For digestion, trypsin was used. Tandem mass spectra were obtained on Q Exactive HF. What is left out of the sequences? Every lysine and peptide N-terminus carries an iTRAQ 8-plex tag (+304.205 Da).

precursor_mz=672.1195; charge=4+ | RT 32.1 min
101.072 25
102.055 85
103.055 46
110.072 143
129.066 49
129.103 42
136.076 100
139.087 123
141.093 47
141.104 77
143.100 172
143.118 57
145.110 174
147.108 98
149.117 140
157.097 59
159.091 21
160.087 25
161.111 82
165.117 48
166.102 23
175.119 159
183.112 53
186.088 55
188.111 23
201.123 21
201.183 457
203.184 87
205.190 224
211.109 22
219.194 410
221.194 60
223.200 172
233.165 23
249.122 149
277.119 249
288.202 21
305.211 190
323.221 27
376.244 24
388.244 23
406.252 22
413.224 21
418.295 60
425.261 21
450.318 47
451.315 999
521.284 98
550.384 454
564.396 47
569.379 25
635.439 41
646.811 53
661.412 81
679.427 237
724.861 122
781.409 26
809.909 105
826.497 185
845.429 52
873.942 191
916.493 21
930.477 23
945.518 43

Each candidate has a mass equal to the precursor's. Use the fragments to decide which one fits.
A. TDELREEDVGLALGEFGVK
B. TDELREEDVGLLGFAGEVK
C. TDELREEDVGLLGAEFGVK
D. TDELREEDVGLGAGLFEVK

D.

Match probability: 0.99
Assigned peaks: {"102.055": "imm E", "186.088": "int(GAG)", "305.211": "cleaved tag", "406.252": "b(1)", "451.315": "y(1)", "521.284": "b(2)", "550.384": "y(2)", "646.811": "b(8)^2+", "661.412": "y(3)-H2O", "679.427": "y(3)", "724.861": "b(10)^2+", "781.409": "b(11)^2+", "809.909": "b(12)^2+", "826.497": "y(4)", "845.429": "b(13)^2+", "873.942": "b(14)^2+", "930.477": "b(15)^2+"}